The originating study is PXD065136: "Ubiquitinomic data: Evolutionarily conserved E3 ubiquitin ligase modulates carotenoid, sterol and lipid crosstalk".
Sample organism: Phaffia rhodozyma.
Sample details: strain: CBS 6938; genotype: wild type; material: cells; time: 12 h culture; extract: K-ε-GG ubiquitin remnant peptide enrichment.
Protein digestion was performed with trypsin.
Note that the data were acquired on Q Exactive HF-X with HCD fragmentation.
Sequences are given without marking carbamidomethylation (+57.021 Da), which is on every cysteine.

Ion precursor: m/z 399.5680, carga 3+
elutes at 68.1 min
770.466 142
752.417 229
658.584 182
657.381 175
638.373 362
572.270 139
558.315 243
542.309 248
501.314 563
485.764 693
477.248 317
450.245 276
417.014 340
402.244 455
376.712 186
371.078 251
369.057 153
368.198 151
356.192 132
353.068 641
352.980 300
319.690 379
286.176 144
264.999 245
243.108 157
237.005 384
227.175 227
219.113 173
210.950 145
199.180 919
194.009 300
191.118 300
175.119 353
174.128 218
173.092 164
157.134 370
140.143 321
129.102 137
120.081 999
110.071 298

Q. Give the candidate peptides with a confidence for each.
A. LLAFNHVLNR
ID confidence: 0.99

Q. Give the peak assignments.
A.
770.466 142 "n/a"
752.417 229 "y6"
658.584 182 "n/a"
657.381 175 "n/a"
638.373 362 "y5"
572.270 139 "n/a"
558.315 243 "n/a"
542.309 248 "y9^2+"
501.314 563 "y4"
485.764 693 "y8^2+"
477.248 317 "y8-NH3^2+"
450.245 276 "y7^2+"
417.014 340 "n/a"
402.244 455 "y3"
376.712 186 "y6^2+"
371.078 251 "n/a"
369.057 153 "n/a"
368.198 151 "y6-NH3^2+"
356.192 132 "n/a"
353.068 641 "n/a"
352.980 300 "n/a"
319.690 379 "y5^2+"
286.176 144 "n/a"
264.999 245 "n/a"
243.108 157 "n/a"
237.005 384 "n/a"
227.175 227 "b2"
219.113 173 "internal AF"
210.950 145 "n/a"
199.180 919 "a2"
194.009 300 "n/a"
191.118 300 "internal AF-CO"
175.119 353 "y1"
174.128 218 "n/a"
173.092 164 "n/a"
157.134 370 "n/a"
140.143 321 "n/a"
129.102 137 "n/a"
120.081 999 "F immonium"
110.071 298 "H immonium"

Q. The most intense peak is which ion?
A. The annotation at m/z 120.081 is F immonium, which stands for the immonium ion of phenylalanine.

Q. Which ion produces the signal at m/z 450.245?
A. It is y7^2+ at m/z 450.245: the last 7 residues (FNHVLNR), charge 2+.

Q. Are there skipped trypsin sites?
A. Zero missed sites.

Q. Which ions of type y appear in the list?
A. y1, y3, y4, y5, y6, y7, y8 and y9.